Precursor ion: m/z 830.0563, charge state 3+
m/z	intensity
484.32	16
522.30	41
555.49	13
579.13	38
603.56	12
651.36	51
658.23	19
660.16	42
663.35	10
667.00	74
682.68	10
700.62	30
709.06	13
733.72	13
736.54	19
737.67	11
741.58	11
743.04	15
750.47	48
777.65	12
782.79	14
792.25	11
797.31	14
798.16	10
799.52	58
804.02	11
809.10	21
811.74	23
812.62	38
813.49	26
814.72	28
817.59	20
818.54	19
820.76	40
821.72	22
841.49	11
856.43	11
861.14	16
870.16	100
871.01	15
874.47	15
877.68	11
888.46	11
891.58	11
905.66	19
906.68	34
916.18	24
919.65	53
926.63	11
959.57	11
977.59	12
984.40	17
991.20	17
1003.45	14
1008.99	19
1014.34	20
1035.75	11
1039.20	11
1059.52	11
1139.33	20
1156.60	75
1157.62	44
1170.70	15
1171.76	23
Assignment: C(cam)PVMLVVGDNAPAEEGVVEC(pam)NSK - outside chance
Peak annotations:
| m/z | ion |
|---|---|
| 522.30 | y4 |
| 579.13 | b11(2+) |
| 651.36 | y5 |
| 667.00 | y12(2+) |
| 750.47 | y6 |
| 792.25 | b15(2+) |
| 799.52 | b7 |
| 820.76 | b16(2+) |
| 856.43 | b8 |
| 861.14 | b17-18(2+) |
| 870.16 | b17(2+) |
| 906.68 | y8 |
| 919.65 | b18(2+) |
| 1156.60 | b11 |
| 1157.62 | b11 13C |
| 1171.76 | b22(2+) |

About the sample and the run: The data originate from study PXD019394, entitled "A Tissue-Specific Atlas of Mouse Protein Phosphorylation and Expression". Sampled organism(s): Mus musculus. The sample: run type: fraction series; material: brain; extract: whole proteome, in-gel tryptic digest; fraction: 9. The digestion used trypsin. Instrument = LTQ Orbitrap; fragmentation = CID. MS2 resolution: low (0.5 m/z tolerance).